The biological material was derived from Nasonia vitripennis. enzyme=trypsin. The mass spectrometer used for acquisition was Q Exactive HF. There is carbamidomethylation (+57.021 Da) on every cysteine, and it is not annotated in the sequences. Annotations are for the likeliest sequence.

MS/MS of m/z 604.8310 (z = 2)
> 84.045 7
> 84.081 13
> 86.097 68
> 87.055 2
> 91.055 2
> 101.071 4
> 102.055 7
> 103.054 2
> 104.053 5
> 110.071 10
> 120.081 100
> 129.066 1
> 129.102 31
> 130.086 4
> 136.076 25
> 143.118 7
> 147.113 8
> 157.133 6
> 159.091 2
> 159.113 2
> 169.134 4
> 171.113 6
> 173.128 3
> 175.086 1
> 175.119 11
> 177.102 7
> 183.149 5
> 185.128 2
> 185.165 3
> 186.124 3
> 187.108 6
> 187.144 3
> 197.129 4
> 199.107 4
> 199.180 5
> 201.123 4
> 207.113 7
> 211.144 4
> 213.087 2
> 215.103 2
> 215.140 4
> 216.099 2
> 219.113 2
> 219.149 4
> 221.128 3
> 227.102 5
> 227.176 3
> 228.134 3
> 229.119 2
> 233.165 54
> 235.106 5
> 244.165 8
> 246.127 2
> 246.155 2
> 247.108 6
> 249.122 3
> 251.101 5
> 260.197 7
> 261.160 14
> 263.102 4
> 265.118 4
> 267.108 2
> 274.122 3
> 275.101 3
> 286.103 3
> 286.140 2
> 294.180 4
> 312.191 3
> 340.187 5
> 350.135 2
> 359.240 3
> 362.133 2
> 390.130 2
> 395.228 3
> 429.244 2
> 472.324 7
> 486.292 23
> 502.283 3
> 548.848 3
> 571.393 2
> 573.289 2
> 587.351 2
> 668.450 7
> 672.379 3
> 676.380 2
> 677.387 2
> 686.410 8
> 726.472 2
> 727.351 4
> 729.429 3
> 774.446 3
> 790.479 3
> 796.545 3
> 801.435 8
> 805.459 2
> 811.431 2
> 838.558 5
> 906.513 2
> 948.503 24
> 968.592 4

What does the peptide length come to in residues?
10 residues.

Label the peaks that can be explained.
y_1 = 147.11, y_2 = 260.20, y_4 = 486.29, y_6 = 686.41, y_7 = 801.44, y_8 = 948.50, b_2 = 261.16, y_1-H2O = 129.10, y_1-NH3 = 130.09, a_2 = 233.17, internal SL-CO = 173.13, internal LP-CO = 183.15, internal PE-CO = 199.11, internal SL = 201.12, internal LP = 211.14, internal PE = 227.10, internal FD-CO = 235.11, internal FD = 263.10, internal LPE = 340.19, internal FDS = 350.14, Imm-E-H2O = 84.05, Imm-K-NH3 = 84.08, Imm-L/I = 86.10, Imm-E = 102.06, Imm-F = 120.08

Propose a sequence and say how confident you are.
FIFDSLPELK
ID confidence: confident, 99%
Also possible: none

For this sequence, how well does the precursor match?
The calculated m/z comes out at 604.8317, for an error of -1.2 ppm.

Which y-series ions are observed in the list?
y1, y2, y4, y6, y7 and y8.

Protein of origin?
Neurochondrin-like protein (103316962, A0A7M7M241), residues 570 to 579.